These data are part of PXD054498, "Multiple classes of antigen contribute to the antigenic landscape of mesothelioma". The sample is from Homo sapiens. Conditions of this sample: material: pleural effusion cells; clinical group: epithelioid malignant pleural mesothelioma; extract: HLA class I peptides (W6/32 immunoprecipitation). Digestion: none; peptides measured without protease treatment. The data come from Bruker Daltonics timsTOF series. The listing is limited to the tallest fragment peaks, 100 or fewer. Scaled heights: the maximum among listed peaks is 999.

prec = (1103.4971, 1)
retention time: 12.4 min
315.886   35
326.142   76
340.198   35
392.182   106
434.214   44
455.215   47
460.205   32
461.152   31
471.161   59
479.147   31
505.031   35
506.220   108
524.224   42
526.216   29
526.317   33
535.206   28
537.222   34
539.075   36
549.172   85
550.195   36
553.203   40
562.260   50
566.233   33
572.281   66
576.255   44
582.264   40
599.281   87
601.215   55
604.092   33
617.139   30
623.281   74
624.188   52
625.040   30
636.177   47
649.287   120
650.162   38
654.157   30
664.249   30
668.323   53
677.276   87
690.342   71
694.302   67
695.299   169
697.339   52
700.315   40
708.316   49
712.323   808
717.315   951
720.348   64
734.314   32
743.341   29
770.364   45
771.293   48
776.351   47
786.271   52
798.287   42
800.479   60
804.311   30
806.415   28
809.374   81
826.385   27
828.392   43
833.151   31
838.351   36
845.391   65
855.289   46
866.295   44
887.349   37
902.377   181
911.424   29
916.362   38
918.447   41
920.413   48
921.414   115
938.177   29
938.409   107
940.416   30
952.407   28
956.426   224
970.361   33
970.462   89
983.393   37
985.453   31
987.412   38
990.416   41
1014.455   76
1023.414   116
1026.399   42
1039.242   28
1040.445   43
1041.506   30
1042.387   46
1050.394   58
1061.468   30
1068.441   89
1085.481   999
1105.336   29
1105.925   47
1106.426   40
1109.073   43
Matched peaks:
| m/z | ion |
|---|---|
| 392.18 | y3 +PEF |
| 506.22 | y4 +N |
| 717.32 | y6 +PN |
| 712.32 | b6 |
| 809.37 | b7 +P |
| 938.41 | b8 +E |
| 828.39 | y7-17 |
| 956.43 | y8-18 |
| 694.30 | b6-18 |
| 695.30 | b6-17 |
| 920.41 | b8-18 |
| 1085.48 | precursor-18 |
| 326.14 | internal PNN |
| 340.20 | internal KPN |
ID: EEKPNNPEF
Confidence in the match: secure
Runners-up: none in contention
Formula: C48H70N12O18
Matched intensity: 48%
Backbone bonds with an ion: 5 of 8
Source protein: Interferon-induced protein with tetratricopeptide repeats 3 (IFIT3, O14879)
Protein positions: 164-172
Neutral mass: 1102.490 Da
Order not shown by the fragments: E1-K3, P4-N5